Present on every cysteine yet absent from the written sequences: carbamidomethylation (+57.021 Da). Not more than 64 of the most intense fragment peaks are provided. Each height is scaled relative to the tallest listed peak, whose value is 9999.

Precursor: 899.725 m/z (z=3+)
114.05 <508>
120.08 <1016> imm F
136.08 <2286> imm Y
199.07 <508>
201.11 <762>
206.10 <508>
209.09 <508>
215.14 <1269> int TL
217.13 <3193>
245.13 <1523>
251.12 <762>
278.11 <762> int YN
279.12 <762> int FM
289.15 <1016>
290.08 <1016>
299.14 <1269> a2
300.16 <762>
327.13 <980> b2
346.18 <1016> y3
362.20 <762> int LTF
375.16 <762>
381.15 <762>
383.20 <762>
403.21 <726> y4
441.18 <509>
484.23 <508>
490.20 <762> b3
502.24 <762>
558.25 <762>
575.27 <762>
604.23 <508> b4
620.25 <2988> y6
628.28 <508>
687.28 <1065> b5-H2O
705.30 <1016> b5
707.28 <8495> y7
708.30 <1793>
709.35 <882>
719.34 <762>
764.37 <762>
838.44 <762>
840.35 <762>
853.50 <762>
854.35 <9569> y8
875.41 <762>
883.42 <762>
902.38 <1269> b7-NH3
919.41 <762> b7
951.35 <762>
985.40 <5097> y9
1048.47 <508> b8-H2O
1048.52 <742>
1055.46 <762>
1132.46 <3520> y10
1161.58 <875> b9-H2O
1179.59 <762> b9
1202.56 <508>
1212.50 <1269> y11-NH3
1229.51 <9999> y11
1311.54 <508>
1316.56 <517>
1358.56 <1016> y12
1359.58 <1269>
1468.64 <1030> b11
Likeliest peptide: YYYNTLTFLCEPFMFSGCGGNR
Confidence in the match: 99%
Alternatives: none
PTMs: only the fixed ones
Chemical formula: C122H169N29O35S3
Explained intensity: 67%
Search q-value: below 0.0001
Taxon: Sus scrofa

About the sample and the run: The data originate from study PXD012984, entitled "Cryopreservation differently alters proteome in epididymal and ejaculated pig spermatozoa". Taxon: Sus scrofa domesticus. The sample: material: spermatozoa. Proteins were digested with trypsin. Measured on TripleTOF 5600.